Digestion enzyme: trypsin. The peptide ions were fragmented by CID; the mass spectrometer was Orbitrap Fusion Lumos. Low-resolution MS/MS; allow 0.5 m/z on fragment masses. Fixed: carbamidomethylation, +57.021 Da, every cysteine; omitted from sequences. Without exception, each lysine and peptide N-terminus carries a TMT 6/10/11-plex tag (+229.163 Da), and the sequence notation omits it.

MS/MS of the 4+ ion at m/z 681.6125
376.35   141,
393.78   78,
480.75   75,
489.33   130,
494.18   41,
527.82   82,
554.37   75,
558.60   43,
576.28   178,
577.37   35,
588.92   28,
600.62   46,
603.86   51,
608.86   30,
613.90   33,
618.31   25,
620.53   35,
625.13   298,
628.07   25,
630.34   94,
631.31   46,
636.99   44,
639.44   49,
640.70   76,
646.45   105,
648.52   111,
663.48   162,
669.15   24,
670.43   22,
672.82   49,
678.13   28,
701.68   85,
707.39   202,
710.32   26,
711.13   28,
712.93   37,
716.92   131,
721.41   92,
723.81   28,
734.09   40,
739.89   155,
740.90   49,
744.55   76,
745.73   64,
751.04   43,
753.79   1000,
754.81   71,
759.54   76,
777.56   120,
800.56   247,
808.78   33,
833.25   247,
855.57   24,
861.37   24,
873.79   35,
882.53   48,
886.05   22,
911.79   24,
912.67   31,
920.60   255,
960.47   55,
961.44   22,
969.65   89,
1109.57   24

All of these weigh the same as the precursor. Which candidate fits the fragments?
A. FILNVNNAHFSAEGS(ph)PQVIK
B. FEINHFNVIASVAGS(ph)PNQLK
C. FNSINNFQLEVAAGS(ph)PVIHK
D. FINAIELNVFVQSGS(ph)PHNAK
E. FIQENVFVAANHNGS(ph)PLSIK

E

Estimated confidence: 0.98
Assigned peaks:
- y1+, 376.35
- y2+, 489.33
- y3+, 576.28
- y3+ iso1, 577.37
- b3+, 618.31
- y12++, 759.54
- b12++, 800.56
- y6-H3PO4+, 855.57
- b5+, 861.37
- y14++, 882.53
- b14++, 886.05
- y7-H3PO4+, 912.67
- b15-H3PO4++, 920.60
- b6+, 960.47
- b6+ iso1, 961.44
- b15++, 969.65